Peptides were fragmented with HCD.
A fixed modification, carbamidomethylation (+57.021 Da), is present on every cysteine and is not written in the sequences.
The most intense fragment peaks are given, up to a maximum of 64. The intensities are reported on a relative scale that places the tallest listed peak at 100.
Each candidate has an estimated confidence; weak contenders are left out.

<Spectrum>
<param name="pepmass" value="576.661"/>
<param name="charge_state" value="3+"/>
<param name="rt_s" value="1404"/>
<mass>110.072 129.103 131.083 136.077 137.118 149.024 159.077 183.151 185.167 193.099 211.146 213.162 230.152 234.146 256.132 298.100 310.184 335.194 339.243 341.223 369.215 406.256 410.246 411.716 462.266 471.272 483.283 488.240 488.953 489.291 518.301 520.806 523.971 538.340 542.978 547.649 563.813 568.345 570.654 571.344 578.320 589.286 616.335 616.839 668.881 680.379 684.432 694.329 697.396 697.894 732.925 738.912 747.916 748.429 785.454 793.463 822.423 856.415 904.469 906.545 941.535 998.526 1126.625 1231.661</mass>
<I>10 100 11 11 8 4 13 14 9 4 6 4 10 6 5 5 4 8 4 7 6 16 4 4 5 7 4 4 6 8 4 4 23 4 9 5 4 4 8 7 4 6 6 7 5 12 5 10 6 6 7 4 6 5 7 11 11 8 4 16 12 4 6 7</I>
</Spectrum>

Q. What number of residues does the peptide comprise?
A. Length: 16 residues.

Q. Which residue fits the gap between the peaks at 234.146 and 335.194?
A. The gap comes to 101.048. The residue that fits is threonine (T), residue mass 101.048.

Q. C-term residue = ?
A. The residue is serine (S).

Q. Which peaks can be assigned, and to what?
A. y2+ (234.146); y3+ (335.194); y6+ (694.329); y7+ (822.423); y7++ (411.716); y11+ (1231.661); y11++ (616.335); y12++ (680.379); y14++ (785.454); y14+++ (523.971); y15+++ (542.978); b2+ (159.077); b3+ (256.132); b4+ (369.215); b8+ (793.463); b9+ (906.545); b11++ (568.345); b13++ (697.396); b14++ (747.916); b14-H2O++ (738.912); a2+ (131.083); a4+ (341.223); precursor-H2O+++ (570.654); PIK internal (339.243); KTEE internal (488.240); PQAIK internal (538.340); y11++ 13C (616.839); b13++ 13C (697.894)

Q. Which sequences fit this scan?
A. TGPIKPQAIKTEETKS - secure, 99%